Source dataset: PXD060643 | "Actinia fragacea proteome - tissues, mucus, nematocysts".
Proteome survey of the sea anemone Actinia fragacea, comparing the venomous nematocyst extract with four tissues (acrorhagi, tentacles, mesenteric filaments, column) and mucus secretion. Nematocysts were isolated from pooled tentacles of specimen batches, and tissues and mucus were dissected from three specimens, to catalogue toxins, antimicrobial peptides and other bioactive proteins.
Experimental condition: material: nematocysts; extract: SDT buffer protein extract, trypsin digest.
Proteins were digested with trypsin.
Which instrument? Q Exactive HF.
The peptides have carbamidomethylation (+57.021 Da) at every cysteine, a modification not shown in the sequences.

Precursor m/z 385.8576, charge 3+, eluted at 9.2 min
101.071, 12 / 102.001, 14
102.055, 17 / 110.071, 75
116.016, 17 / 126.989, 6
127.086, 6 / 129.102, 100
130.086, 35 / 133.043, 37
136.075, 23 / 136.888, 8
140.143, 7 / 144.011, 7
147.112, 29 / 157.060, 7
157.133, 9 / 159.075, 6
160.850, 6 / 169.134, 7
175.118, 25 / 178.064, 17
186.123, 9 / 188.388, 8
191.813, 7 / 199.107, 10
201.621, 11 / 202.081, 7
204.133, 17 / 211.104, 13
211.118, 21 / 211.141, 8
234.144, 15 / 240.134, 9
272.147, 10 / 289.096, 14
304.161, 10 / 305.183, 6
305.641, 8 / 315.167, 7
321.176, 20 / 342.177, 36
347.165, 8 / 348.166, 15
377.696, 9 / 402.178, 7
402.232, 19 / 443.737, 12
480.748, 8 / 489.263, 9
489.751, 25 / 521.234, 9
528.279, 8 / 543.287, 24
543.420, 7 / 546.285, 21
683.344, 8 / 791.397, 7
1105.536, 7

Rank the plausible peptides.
{"CQLAHGSPTGK": "99%"}

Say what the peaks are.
{"y1": 147.11, "y2": 204.13, "y3": 305.18, "y4": 402.23, "y4++": 201.62, "y5": 489.26, "y6": 546.29, "y7": 683.34, "y7++": 342.18, "y8++": 377.70, "b2": 289.10, "b3": 402.18, "b5++": 305.64, "y1-H2O": 129.10, "y1-NH3": 130.09, "y2-H2O": 186.12, "y6-H2O": 528.28, "y10-NH3++": 489.75, "a1": 133.04, "TG internal": 159.08, "PT internal": 199.11, "immonium Q": 101.07, "immonium H": 110.07}

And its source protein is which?
PDZ domain-containing protein GIPC1-like (LOC116293059, A0A6P8HKH9, Actinia tenebrosa), residues 114 to 124.